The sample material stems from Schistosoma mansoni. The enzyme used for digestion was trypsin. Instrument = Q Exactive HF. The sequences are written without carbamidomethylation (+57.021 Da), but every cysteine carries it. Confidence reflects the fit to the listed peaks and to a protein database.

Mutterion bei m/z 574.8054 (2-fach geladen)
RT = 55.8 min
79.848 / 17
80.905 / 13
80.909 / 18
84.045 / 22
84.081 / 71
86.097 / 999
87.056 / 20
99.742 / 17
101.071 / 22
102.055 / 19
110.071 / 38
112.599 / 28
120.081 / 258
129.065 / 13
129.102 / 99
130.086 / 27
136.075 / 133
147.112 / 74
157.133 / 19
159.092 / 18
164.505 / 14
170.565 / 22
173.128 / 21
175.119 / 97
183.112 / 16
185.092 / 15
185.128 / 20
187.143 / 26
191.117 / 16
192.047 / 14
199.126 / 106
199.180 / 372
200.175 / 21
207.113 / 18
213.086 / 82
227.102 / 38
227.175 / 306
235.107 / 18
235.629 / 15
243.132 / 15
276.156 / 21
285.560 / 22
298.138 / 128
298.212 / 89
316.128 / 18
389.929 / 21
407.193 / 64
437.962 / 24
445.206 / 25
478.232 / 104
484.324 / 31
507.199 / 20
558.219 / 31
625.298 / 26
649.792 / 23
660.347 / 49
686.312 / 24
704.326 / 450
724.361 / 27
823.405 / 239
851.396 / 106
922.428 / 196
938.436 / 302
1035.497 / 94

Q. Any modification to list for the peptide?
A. No, none to report.

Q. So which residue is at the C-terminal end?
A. The residue is lysine (K).

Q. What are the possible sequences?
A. LLAFPEAMEK (high, 99%)

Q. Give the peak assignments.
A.
84.045,immonium E-H2O
84.081,immonium K-NH3
86.097,immonium L/I
102.055,immonium E
120.081,immonium F
129.102,y1-H2O
130.086,y1-NH3
147.112,y1
157.133,internal LA-CO
185.128,internal LA
199.180,a2
227.102,internal PE
227.175,b2
276.156,y2
298.138,internal PEA
298.212,b3
407.193,y3
445.206,internal AFPE
478.232,y4
558.219,internal PEAME
686.312,y6-H2O
704.326,y6
851.396,y7
922.428,y8

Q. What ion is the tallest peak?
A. Ion immonium L/I is the peak at m/z 86.097: the immonium ion of leucine or isoleucine.

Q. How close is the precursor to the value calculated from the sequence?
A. m/z calculated: 574.8046. Resulting error: +1.3 ppm.

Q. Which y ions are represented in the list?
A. y1, y2, y3, y4, y6, y7 and y8.